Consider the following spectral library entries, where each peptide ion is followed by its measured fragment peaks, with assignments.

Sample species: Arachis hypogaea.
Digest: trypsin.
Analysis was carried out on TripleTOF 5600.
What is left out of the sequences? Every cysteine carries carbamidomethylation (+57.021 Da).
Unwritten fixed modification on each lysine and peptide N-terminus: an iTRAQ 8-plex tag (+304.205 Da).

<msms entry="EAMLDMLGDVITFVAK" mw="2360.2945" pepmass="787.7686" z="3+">
<peak_list>
<pt mz="371.14" intensity="1.00"/>
<pt mz="197.06" intensity="0.67"/>
<pt mz="163.11" intensity="0.48"/>
<pt mz="208.08" intensity="0.40"/>
<pt mz="864.43" intensity="0.25"/>
<pt mz="864.46" intensity="0.17" label="b5"/>
<pt mz="995.48" intensity="0.17"/>
<pt mz="163.09" intensity="0.15"/>
<pt mz="1280.62" intensity="0.13" label="b9"/>
<pt mz="451.32" intensity="0.10" label="y1"/>
<pt mz="1280.58" intensity="0.10"/>
<pt mz="522.36" intensity="0.09" label="y2"/>
<pt mz="434.25" intensity="0.09" label="b1"/>
<pt mz="522.34" intensity="0.09"/>
<pt mz="145.10" intensity="0.09"/>
<pt mz="505.29" intensity="0.08" label="b2"/>
<pt mz="621.43" intensity="0.07" label="y3"/>
<pt mz="219.19" intensity="0.07"/>
<pt mz="396.16" intensity="0.07"/>
<pt mz="636.34" intensity="0.06" label="b3"/>
<pt mz="201.18" intensity="0.06"/>
<pt mz="768.48" intensity="0.06" label="y4"/>
<pt mz="995.45" intensity="0.06"/>
<pt mz="153.07" intensity="0.06"/>
<pt mz="1281.64" intensity="0.06"/>
<pt mz="995.50" intensity="0.05"/>
<pt mz="982.62" intensity="0.05" label="y6"/>
<pt mz="1108.57" intensity="0.05" label="b7"/>
<pt mz="749.41" intensity="0.05" label="b4"/>
<pt mz="869.54" intensity="0.05" label="y5"/>
<pt mz="286.14" intensity="0.05"/>
<pt mz="221.13" intensity="0.04"/>
<pt mz="193.10" intensity="0.04"/>
<pt mz="995.52" intensity="0.04"/>
<pt mz="621.41" intensity="0.04"/>
<pt mz="636.30" intensity="0.04"/>
<pt mz="1280.65" intensity="0.04"/>
<pt mz="152.06" intensity="0.04"/>
<pt mz="636.32" intensity="0.04"/>
<pt mz="229.12" intensity="0.04"/>
<pt mz="1280.69" intensity="0.04"/>
<pt mz="323.20" intensity="0.04"/>
<pt mz="353.12" intensity="0.04"/>
<pt mz="305.21" intensity="0.04"/>
<pt mz="205.19" intensity="0.04"/>
<pt mz="396.17" intensity="0.04"/>
<pt mz="864.49" intensity="0.03"/>
<pt mz="869.52" intensity="0.03"/>
<pt mz="637.36" intensity="0.03"/>
<pt mz="1379.65" intensity="0.03"/>
<pt mz="136.07" intensity="0.03"/>
<pt mz="356.12" intensity="0.03"/>
<pt mz="296.19" intensity="0.03"/>
<pt mz="417.18" intensity="0.03"/>
<pt mz="434.27" intensity="0.03"/>
<pt mz="255.09" intensity="0.03"/>
<pt mz="995.49" intensity="0.03" label="b6"/>
<pt mz="554.79" intensity="0.03"/>
<pt mz="389.15" intensity="0.03"/>
<pt mz="310.15" intensity="0.03"/>
<pt mz="608.31" intensity="0.03"/>
<pt mz="104.05" intensity="0.03" label="imm. M"/>
<pt mz="304.17" intensity="0.03"/>
<pt mz="194.12" intensity="0.03"/>
</peak_list>
</msms>
Probability: 99%

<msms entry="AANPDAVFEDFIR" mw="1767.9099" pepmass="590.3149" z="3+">
<peak_list>
<pt mz="561.33" intensity="1.00" label="b3"/>
<pt mz="447.29" intensity="0.84" label="b2"/>
<pt mz="451.31" intensity="0.81"/>
<pt mz="259.09" intensity="0.68"/>
<pt mz="201.18" intensity="0.68"/>
<pt mz="826.39" intensity="0.68"/>
<pt mz="376.25" intensity="0.65" label="b1"/>
<pt mz="213.08" intensity="0.63"/>
<pt mz="826.42" intensity="0.57" label="y6"/>
<pt mz="143.10" intensity="0.52"/>
<pt mz="773.42" intensity="0.49" label="b5"/>
<pt mz="136.08" intensity="0.49"/>
<pt mz="159.09" intensity="0.47"/>
<pt mz="392.15" intensity="0.44"/>
<pt mz="141.10" intensity="0.44"/>
<pt mz="538.34" intensity="0.43"/>
<pt mz="175.12" intensity="0.43" label="y1"/>
<pt mz="844.45" intensity="0.42" label="b6"/>
<pt mz="435.29" intensity="0.38"/>
<pt mz="550.29" intensity="0.38" label="y4"/>
<pt mz="305.22" intensity="0.35"/>
<pt mz="158.09" intensity="0.35" label="y1-NH3"/>
<pt mz="147.11" intensity="0.35"/>
<pt mz="261.10" intensity="0.35"/>
<pt mz="145.10" intensity="0.33"/>
<pt mz="376.26" intensity="0.33"/>
<pt mz="816.46" intensity="0.32"/>
<pt mz="312.19" intensity="0.32"/>
<pt mz="284.12" intensity="0.32" label="internal-PDA"/>
<pt mz="163.11" intensity="0.30"/>
<pt mz="249.13" intensity="0.30"/>
<pt mz="203.18" intensity="0.27"/>
<pt mz="435.26" intensity="0.27" label="y3"/>
<pt mz="819.47" intensity="0.27"/>
<pt mz="679.35" intensity="0.27" label="y5"/>
<pt mz="996.51" intensity="0.27" label="y8"/>
<pt mz="323.22" intensity="0.26"/>
<pt mz="419.28" intensity="0.25"/>
<pt mz="404.29" intensity="0.24"/>
<pt mz="697.42" intensity="0.24"/>
<pt mz="341.22" intensity="0.23"/>
<pt mz="304.22" intensity="0.23"/>
<pt mz="561.35" intensity="0.22"/>
<pt mz="533.34" intensity="0.20" label="a3"/>
<pt mz="926.49" intensity="0.20" label="b7-NH3"/>
<pt mz="355.22" intensity="0.19"/>
<pt mz="563.30" intensity="0.19"/>
<pt mz="348.24" intensity="0.19"/>
<pt mz="341.13" intensity="0.19"/>
<pt mz="561.29" intensity="0.19"/>
<pt mz="340.17" intensity="0.19" label="y5^2"/>
<pt mz="438.16" intensity="0.19"/>
<pt mz="826.46" intensity="0.19"/>
<pt mz="843.47" intensity="0.19"/>
<pt mz="377.23" intensity="0.19"/>
<pt mz="400.23" intensity="0.18"/>
<pt mz="918.54" intensity="0.18"/>
<pt mz="418.28" intensity="0.17"/>
<pt mz="945.56" intensity="0.17"/>
<pt mz="609.38" intensity="0.17"/>
<pt mz="472.21" intensity="0.17"/>
<pt mz="303.14" intensity="0.16"/>
<pt mz="327.13" intensity="0.16" label="internal-NPD"/>
<pt mz="340.20" intensity="0.16"/>
</peak_list>
</msms>
Probability: 90%

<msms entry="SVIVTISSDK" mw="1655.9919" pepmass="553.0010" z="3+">
<peak_list>
<pt mz="201.18" intensity="1.00"/>
<pt mz="451.32" intensity="0.96" label="y1"/>
<pt mz="219.19" intensity="0.83"/>
<pt mz="604.40" intensity="0.67" label="b3"/>
<pt mz="110.07" intensity="0.63"/>
<pt mz="136.08" intensity="0.54"/>
<pt mz="305.21" intensity="0.52"/>
<pt mz="491.30" intensity="0.49" label="b2"/>
<pt mz="740.41" intensity="0.46" label="y4"/>
<pt mz="203.18" intensity="0.44"/>
<pt mz="752.37" intensity="0.44"/>
<pt mz="461.30" intensity="0.41"/>
<pt mz="604.38" intensity="0.34"/>
<pt mz="376.24" intensity="0.34"/>
<pt mz="147.11" intensity="0.33"/>
<pt mz="703.46" intensity="0.33" label="b4"/>
<pt mz="323.22" intensity="0.32"/>
<pt mz="143.10" intensity="0.32"/>
<pt mz="731.42" intensity="0.31"/>
<pt mz="491.32" intensity="0.29"/>
<pt mz="440.28" intensity="0.28"/>
<pt mz="653.38" intensity="0.27" label="y3"/>
<pt mz="145.11" intensity="0.27"/>
<pt mz="159.11" intensity="0.27"/>
<pt mz="566.35" intensity="0.27" label="y2"/>
<pt mz="160.09" intensity="0.25"/>
<pt mz="392.25" intensity="0.24" label="b1"/>
<pt mz="221.19" intensity="0.24"/>
<pt mz="175.12" intensity="0.24"/>
<pt mz="187.14" intensity="0.23"/>
<pt mz="145.10" intensity="0.23"/>
<pt mz="153.11" intensity="0.21"/>
<pt mz="420.24" intensity="0.21"/>
<pt mz="376.26" intensity="0.21"/>
<pt mz="288.21" intensity="0.21"/>
<pt mz="418.29" intensity="0.20"/>
<pt mz="259.09" intensity="0.19"/>
<pt mz="804.50" intensity="0.19" label="b5"/>
<pt mz="598.39" intensity="0.19"/>
<pt mz="786.49" intensity="0.18"/>
<pt mz="163.10" intensity="0.18"/>
<pt mz="786.52" intensity="0.18" label="b5-H2O"/>
<pt mz="322.24" intensity="0.18"/>
<pt mz="362.23" intensity="0.18"/>
<pt mz="853.51" intensity="0.17" label="y5"/>
<pt mz="521.29" intensity="0.17"/>
<pt mz="451.34" intensity="0.17"/>
<pt mz="141.09" intensity="0.17"/>
<pt mz="646.41" intensity="0.17"/>
<pt mz="463.30" intensity="0.16"/>
<pt mz="205.19" intensity="0.16"/>
<pt mz="141.10" intensity="0.16"/>
<pt mz="162.10" intensity="0.16"/>
<pt mz="374.24" intensity="0.16"/>
<pt mz="330.16" intensity="0.16"/>
<pt mz="451.29" intensity="0.16"/>
<pt mz="183.11" intensity="0.15"/>
<pt mz="163.11" intensity="0.15"/>
<pt mz="473.29" intensity="0.15" label="b2-H2O"/>
<pt mz="662.41" intensity="0.15"/>
<pt mz="508.33" intensity="0.14"/>
<pt mz="538.36" intensity="0.14"/>
<pt mz="303.20" intensity="0.14"/>
<pt mz="533.32" intensity="0.14"/>
</peak_list>
</msms>
Probability: 99%

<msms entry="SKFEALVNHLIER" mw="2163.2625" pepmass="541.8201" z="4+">
<peak_list>
<pt mz="110.07" intensity="1.00" label="imm. H"/>
<pt mz="530.33" intensity="0.88" label="y4"/>
<pt mz="1171.68" intensity="0.82" label="b5"/>
<pt mz="1100.65" intensity="0.80" label="b4"/>
<pt mz="175.12" intensity="0.66" label="y1"/>
<pt mz="417.25" intensity="0.65" label="y3"/>
<pt mz="781.43" intensity="0.60" label="y6"/>
<pt mz="201.18" intensity="0.56"/>
<pt mz="824.53" intensity="0.53" label="b2"/>
<pt mz="1284.77" intensity="0.50" label="b6"/>
<pt mz="252.11" intensity="0.41" label="internal-NH"/>
<pt mz="667.39" intensity="0.39" label="y5"/>
<pt mz="971.60" intensity="0.29" label="b3"/>
<pt mz="235.08" intensity="0.28"/>
<pt mz="392.24" intensity="0.24" label="b1"/>
<pt mz="219.19" intensity="0.23"/>
<pt mz="365.19" intensity="0.22" label="internal-NHL"/>
<pt mz="1072.64" intensity="0.20"/>
<pt mz="374.23" intensity="0.20"/>
<pt mz="305.21" intensity="0.19" label="cleaved tag"/>
<pt mz="304.16" intensity="0.19" label="y2"/>
<pt mz="943.60" intensity="0.18" label="a3"/>
<pt mz="1143.68" intensity="0.18"/>
<pt mz="218.06" intensity="0.18"/>
<pt mz="269.12" intensity="0.17"/>
<pt mz="287.14" intensity="0.17" label="y2-NH3"/>
<pt mz="2164.27" intensity="0.16" label="p"/>
<pt mz="334.15" intensity="0.16"/>
<pt mz="203.18" intensity="0.15"/>
<pt mz="880.49" intensity="0.15" label="y7"/>
<pt mz="223.15" intensity="0.15" label="internal-HL-CO"/>
<pt mz="251.15" intensity="0.15" label="internal-HL"/>
<pt mz="880.47" intensity="0.15"/>
<pt mz="667.38" intensity="0.15"/>
<pt mz="348.16" intensity="0.14"/>
<pt mz="141.09" intensity="0.14"/>
<pt mz="1497.88" intensity="0.14" label="b8"/>
<pt mz="143.10" intensity="0.13"/>
<pt mz="147.11" intensity="0.13"/>
<pt mz="796.45" intensity="0.13"/>
<pt mz="764.41" intensity="0.13" label="y6-NH3"/>
<pt mz="305.21" intensity="0.13"/>
<pt mz="145.11" intensity="0.12"/>
<pt mz="207.09" intensity="0.12"/>
<pt mz="190.06" intensity="0.11"/>
<pt mz="409.26" intensity="0.11"/>
<pt mz="199.18" intensity="0.11"/>
<pt mz="277.12" intensity="0.11" label="internal-FE"/>
<pt mz="351.18" intensity="0.11"/>
<pt mz="205.19" intensity="0.11"/>
<pt mz="158.09" intensity="0.10" label="y1-NH3"/>
<pt mz="863.47" intensity="0.10" label="y7-NH3"/>
<pt mz="880.51" intensity="0.10"/>
<pt mz="1256.79" intensity="0.10"/>
<pt mz="796.55" intensity="0.10" label="a2"/>
<pt mz="224.11" intensity="0.10" label="internal-NH-CO"/>
<pt mz="145.09" intensity="0.10"/>
<pt mz="161.11" intensity="0.09"/>
<pt mz="2147.23" intensity="0.09"/>
<pt mz="1064.65" intensity="0.09"/>
<pt mz="1383.84" intensity="0.09" label="b7"/>
<pt mz="520.34" intensity="0.09"/>
<pt mz="796.42" intensity="0.09"/>
<pt mz="243.13" intensity="0.08" label="internal-IE"/>
</peak_list>
</msms>
Probability: 99%